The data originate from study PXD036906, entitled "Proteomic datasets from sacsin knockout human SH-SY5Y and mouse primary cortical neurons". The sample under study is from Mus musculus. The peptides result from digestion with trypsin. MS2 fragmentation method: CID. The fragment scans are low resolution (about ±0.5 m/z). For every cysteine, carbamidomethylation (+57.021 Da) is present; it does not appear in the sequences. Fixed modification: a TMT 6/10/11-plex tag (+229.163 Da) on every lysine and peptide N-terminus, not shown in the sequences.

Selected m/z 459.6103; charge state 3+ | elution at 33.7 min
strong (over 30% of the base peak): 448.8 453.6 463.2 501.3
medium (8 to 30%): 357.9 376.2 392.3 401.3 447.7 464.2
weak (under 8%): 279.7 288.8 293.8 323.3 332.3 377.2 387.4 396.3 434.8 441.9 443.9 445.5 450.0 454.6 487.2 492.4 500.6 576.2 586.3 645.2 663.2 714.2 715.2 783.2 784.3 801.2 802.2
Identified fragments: 376.2 = y1 +K, 463.2 = y2 +S, 576.2 = y3 +L, 288.8 = y3++, 663.2 = y4 +S, 332.3 = y4++, 396.3 = y5++ +Q, 487.2 = b2 +QE, 586.3 = b3 +V, 714.2 = b4 +Q, 801.2 = b5 +S, 401.3 = b5++, 501.3 = b7++ +LS, 783.2 = b5-H2O, 392.3 = b5-H2O++, 448.8 = b6-H2O++, 357.9 = b1 or b4++, 453.6 = parent-H2O+++, 377.2 = y1 M+1, 464.2 = y2 M+1, 715.2 = b4 M+1, 784.3 = b5-H2O M+1, 802.2 = b5 M+1
Call: QEVQSLSK (high, 99%)
PTMs: only the fixed ones | Calculated mass: 1375.8077 Da | Precursor mass error: +1.0 ppm | Explained intensity: 88% | Backbone bonds with an ion: 6 of 7 | Protein match: Dihydropyrimidinase-related protein 3 (Dpysl3, Q62188) | Location: 150-157 | Measured neutral mass: 1375.809 Da | Residues whose order the peaks leave open: Q1-E2